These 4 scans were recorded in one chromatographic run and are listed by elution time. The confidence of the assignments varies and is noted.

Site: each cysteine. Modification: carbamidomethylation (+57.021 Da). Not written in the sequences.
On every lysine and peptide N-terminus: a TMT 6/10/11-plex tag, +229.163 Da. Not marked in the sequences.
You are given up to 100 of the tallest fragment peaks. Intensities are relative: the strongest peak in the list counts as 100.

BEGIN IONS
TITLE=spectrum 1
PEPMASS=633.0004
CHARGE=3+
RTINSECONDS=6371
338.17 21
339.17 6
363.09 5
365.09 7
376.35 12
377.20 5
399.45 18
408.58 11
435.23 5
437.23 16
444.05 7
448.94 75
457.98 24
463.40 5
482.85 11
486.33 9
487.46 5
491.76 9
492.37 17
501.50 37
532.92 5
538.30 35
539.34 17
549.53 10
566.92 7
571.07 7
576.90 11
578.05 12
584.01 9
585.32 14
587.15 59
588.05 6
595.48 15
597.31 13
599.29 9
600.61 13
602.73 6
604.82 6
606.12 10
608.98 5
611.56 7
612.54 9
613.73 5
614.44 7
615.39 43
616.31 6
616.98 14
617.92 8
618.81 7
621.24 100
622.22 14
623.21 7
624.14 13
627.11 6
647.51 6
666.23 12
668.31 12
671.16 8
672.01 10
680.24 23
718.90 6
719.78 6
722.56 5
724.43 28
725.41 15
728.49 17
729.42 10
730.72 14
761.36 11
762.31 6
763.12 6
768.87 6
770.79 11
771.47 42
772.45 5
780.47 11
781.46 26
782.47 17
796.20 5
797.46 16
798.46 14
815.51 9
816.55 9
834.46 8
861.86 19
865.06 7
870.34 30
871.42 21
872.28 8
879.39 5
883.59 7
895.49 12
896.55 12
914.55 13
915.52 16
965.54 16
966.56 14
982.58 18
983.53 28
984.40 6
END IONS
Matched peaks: y2 +YR 338.17; y3 +V 437.23; y4 +T 538.30; y5 +W 724.43; y6 +G 781.46; y7 +N 895.49; y8 +S 982.58; y8++ 491.76; b2 +QQ 486.33; b4 +LE 728.49; b5 +S 815.51; b6 +V 914.55; b7++ +S 501.50; b9++ +NG 587.15; b11++ +WT 730.72; b5-H2O 797.46; y4 M+1 539.34; y5 M+1 725.41; b4 M+1 729.42
Suggested sequence: QQLESVSNGWTVYR at M+1
Match probability: 95%
Calculated monoisotopic mass: 1894.9740 Da
Cleavages seen: 10 of 13

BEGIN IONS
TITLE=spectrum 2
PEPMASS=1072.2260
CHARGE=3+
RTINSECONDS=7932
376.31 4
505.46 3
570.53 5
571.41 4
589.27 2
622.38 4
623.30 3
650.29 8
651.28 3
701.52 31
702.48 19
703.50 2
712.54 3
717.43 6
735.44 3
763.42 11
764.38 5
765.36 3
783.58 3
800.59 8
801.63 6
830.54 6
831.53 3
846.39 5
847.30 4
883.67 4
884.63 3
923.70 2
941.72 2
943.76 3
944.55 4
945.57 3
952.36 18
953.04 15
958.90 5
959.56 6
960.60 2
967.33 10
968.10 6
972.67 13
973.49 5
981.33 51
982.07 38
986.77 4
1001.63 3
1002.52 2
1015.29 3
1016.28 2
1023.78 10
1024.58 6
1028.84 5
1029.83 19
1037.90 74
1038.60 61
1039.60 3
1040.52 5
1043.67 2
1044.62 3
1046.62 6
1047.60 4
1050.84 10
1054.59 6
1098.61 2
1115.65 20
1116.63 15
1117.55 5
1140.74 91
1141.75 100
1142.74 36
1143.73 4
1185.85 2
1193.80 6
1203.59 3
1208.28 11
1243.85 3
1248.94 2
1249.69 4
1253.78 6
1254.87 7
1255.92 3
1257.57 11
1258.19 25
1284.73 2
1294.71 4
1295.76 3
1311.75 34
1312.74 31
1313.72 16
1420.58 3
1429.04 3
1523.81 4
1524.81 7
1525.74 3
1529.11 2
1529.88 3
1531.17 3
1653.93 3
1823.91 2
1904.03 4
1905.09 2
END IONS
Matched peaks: y1 +K 376.31; y2 +E 505.46; y4 +PV 701.52; y5 +V 800.59; y6 +W 986.77; y7 +G 1043.67; y8 +P 1140.74; y9 +I 1253.78; y15 1904.03; y15++ 952.36; y17++ +PV 1050.84; y21++ 1249.69; y24++ +TEQ 1429.04; b3 +ETE 589.27; b4 +Q 717.43; b5 +I 830.54; b6 +N 944.55; b7 +G 1001.63; b8 +N 1115.65; b10 +PV 1311.75; b12 +PD 1523.81; b16++ 981.33; b17++ +I 1037.90; b20++ +PGW 1208.28; b21++ +V 1257.57; y5-NH3 783.58; b10-NH3 1294.71; b16-H2O++ 972.67; b5 M+1 831.53; b7 M+1 1002.52; b8 M+1 1116.63; b10-NH3 M+1 1295.76; b10 M+1 1312.74; y15 M+1 1905.09
Suggested sequence: ETEQINGNPVPDEN[+0.9840]GHIPGWVPVEK
Match probability: 70%
Close rivals: ETEQIN[+0.9840]GNPVPDENGHIPGWVPVEK (confidence 15%)

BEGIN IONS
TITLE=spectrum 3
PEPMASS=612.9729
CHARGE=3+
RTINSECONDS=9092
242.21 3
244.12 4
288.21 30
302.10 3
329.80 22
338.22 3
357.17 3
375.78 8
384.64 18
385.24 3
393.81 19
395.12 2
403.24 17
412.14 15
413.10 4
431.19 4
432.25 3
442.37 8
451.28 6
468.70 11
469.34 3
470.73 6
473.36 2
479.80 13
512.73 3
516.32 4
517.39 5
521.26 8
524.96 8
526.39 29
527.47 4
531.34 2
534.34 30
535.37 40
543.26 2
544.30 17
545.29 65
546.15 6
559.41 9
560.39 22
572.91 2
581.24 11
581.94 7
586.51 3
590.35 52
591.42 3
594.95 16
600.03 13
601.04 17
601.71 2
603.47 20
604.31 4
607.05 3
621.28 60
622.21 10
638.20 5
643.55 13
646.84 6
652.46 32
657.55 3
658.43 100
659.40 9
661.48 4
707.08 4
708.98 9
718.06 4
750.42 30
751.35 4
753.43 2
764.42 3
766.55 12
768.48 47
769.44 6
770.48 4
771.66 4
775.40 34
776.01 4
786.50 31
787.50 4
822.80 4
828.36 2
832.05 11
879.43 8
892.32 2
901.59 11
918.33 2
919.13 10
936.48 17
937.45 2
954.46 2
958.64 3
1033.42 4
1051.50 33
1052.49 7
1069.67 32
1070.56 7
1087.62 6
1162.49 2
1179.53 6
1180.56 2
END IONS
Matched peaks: y2 +LR 288.21; y3 +D 403.24; y4 +M 534.34; y5 +S 621.28; y6 +F 768.48; y7 +E[-18.0106] 879.43; y8 +G 936.48; y8++ 468.70; y9 +D 1051.50; y10 +Q 1179.53; y10++ 590.35; y11++ +L 646.84; b3 +DSL 545.29; b4 +L 658.43; b4++ 329.80; b5 +Q 786.50; b5++ 393.81; b6 +D 901.59; b7 +G 958.64; b7++ 479.80; b8 +E[-18.0106] 1069.67; b8++ 535.37; b10++ +FS 652.46; b12++ +MD 775.40; b13++ +L 832.05; y4-H2O 516.32; y6-H2O 750.42; y10-H2O++ 581.24; b9-H2O++ 600.03; b10-H2O++ 643.55; b11-H2O++ 708.98; b12-H2O++ 766.55; y9++ or b8-H2O++ 526.39; b3 M+1 546.15; y5 M+1 622.21; b4 M+1 659.40; b5 M+1 787.50; y8 M+1 937.45; y9 M+1 1052.49; b8 M+1 1070.56; y10 M+1 1180.56
Suggested sequence: DSLLQDGE[-18.0106]FSMDLR
Match probability: 85%
Close rivals: none of these (confidence 15%)
Calculated monoisotopic mass: 1835.8927 Da
Cleavages seen: 11 of 13

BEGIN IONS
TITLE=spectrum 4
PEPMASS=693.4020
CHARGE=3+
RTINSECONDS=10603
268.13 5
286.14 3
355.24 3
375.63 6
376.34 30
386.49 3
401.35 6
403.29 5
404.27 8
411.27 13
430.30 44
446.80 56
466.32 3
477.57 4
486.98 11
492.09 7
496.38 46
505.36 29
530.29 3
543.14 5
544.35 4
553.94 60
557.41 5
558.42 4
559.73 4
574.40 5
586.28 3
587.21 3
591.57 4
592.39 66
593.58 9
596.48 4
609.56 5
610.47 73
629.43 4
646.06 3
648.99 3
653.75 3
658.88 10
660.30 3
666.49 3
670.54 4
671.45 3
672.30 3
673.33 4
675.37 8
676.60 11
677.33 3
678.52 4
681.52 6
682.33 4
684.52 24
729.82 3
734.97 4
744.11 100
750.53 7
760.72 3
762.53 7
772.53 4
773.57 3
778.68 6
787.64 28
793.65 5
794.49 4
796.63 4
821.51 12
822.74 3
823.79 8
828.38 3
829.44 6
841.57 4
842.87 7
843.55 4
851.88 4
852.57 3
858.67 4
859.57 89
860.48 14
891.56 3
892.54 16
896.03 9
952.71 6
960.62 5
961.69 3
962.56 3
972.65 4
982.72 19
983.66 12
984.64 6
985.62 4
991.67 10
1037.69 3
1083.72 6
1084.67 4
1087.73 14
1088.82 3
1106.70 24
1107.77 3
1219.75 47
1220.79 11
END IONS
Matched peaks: y1 +K 376.34; y2 +E 505.36; y3 +S 592.39; y5 +AV 762.53; y6 +P 859.57; y6++ 430.30; y7 +L 972.65; y7++ 486.98; y8 +D 1087.73; y10++ +AV 629.43; b4 596.48; b6 +PG 750.53; b7 +A 821.51; b7++ 411.27; b8 +A 892.54; b8++ 446.80; b9 +V 991.67; b9++ 496.38; b10 +D 1106.70; b10++ 553.94; b11 +L 1219.75; b11++ 610.47; b12++ +P 658.88; b14++ +AV 744.11; b15++ +S 787.64; y3-H2O 574.40; y6-H2O 841.57; y12-H2O++ 684.52; b3-NH3 466.32; b5-H2O 675.37; y3 M+1 593.58; y6 M+1 860.48; y8 M+1 1088.82; b10 M+1 1107.77; b11 M+1 1220.79
Suggested sequence: GVN[-17.0265]LPGAAVDLPAVSEK
Match probability: 70%
Close rivals: none of these (confidence 30%)

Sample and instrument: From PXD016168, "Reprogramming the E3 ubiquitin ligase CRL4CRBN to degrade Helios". Organism: Homo sapiens. Conditions of this sample: run type: fraction series; strain: Jurkat; material: cells; health: T-cell acute lymphoblastic leukemia cell line; time: 4 hours; tmt channels: vehicle (DMSO) x3, ALV1 1 µM, ALV2 1 µM; fraction: 15. Digest: trypsin. Which instrument and fragmentation? Orbitrap Fusion Lumos and CID. MS2 resolution: low (0.5 m/z tolerance).